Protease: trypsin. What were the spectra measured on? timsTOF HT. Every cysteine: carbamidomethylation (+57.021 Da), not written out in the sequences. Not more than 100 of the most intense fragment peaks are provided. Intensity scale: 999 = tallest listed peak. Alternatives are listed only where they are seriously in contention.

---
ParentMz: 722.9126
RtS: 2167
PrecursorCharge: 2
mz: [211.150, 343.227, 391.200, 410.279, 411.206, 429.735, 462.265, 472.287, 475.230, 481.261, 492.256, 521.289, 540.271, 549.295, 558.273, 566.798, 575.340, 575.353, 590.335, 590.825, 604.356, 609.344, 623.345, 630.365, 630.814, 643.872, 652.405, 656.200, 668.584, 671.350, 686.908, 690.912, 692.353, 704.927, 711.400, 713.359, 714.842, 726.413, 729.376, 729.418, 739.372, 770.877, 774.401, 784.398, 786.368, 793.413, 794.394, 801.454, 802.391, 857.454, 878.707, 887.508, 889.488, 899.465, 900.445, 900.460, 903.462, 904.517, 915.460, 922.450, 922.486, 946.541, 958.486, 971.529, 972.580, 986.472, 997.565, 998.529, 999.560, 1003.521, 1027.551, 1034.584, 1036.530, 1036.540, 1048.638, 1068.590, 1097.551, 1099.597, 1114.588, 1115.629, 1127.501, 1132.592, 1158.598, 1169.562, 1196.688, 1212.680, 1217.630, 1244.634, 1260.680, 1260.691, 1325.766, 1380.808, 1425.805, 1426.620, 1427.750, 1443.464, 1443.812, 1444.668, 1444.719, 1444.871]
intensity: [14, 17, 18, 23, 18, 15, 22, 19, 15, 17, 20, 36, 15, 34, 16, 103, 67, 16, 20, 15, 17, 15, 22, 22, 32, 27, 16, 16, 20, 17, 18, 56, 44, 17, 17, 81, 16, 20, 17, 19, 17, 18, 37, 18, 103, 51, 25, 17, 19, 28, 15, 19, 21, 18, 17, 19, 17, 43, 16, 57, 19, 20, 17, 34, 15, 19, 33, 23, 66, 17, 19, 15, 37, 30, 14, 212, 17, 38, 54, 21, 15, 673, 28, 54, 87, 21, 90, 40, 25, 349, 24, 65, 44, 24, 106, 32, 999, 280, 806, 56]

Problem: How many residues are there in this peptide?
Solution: Length: 13 residues.

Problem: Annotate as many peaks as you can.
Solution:
* 575.340 = y5
* 793.413 = y7
* 922.450 = y8
* 1132.592 = y10
* 566.798 = y10++
* 1260.691 = y11
* 410.279 = b4
* 652.405 = b6
* 729.418 = y7-CH4SO
* 1068.590 = y10-CH4SO
* 1114.588 = y10-H2O
* 1196.688 = y11-CH4SO
* 1034.584 = b10-CH4SO
* 690.912 = p-CH4SO++

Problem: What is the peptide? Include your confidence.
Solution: ALKPIEAM[Oxidation]LDLSK (prob. 0.99)

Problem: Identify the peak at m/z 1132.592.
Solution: For m/z 1132.592, the assignment is y10: the last 10 residues (PIEAMLDLSK), charge 1+.

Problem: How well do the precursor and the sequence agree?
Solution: Calculation gives m/z 722.9076, hence an error of +6.9 ppm.

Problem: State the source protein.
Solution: Quinolinate synthase (nadA, A0A3M7L5C0), residues 324 to 336.

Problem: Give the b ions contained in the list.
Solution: b4 and b6.